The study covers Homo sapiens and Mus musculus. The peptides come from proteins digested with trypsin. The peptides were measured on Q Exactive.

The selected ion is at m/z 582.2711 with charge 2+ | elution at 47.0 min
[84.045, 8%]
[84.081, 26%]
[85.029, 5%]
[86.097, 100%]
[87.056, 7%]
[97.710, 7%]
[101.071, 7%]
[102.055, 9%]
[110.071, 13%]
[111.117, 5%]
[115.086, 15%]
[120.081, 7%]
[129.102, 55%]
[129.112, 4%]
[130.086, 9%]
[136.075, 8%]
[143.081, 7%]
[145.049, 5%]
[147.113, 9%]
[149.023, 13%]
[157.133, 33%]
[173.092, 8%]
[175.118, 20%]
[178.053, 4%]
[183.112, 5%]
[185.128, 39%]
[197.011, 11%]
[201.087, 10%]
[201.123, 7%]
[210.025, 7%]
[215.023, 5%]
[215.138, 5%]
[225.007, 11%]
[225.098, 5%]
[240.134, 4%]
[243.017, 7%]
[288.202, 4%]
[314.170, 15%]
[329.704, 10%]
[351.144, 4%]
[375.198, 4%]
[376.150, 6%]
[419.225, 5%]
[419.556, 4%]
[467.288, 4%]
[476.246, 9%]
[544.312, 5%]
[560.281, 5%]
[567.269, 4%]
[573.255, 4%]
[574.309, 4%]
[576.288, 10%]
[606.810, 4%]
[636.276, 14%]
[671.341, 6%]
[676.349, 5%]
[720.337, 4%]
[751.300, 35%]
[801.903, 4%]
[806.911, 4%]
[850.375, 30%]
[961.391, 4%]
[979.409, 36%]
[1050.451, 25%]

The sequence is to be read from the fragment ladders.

Precursor m/z 582.2711, charge 2+, neutral mass 1162.528 Da.

From a start of water plus a proton (19.018), the y ions read from the C-terminal end:
y1 175.118: +156.100 = R
y3 375.198: +200.080 = a gap (could be A + E, in either order)
y4 476.246: +101.048 = T
y5 636.276: +160.030 = C(+57.02)
y6 751.300: +115.024 = D
y7 850.375: +99.075 = V
y8 979.409: +129.034 = E
y9 1050.451: +71.042 = A
Step from the last y ion to MH+: 113.08 = L/I

b ladder, starting at 1.007 for a proton, read from the N-terminus:
b2 185.128: +184.121 = a gap (could be A + L/I, in either order)
b3 314.170: +129.042 = E

Reading, N- to C-terminus: LAEVDC[Carbamidomethyl]T{200.080}R (unresolved stretches are given as masses). L is written for L/I.

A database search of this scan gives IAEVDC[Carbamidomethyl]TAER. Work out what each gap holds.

AE accounts for the 200.080 gap (calc. 200.080).
The whole peptide comes to 1162.529 Da, against 1162.528 measured.

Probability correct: 99%
Assignments: [(84.045, "imm. E-H2O"), (86.097, "imm. L/I"), (102.055, "imm. E"), (129.112, "imm. R"), (157.133, "a2"), (173.092, "TA internal"), (175.118, "y1"), (185.128, "b2"), (201.087, "AE internal"), (314.170, "b3"), (375.198, "y3"), (376.150, "y6++"), (476.246, "y4"), (636.276, "y5"), (751.300, "y6"), (850.375, "y7"), (961.391, "y8-H2O"), (979.409, "y8"), (1050.451, "y9")]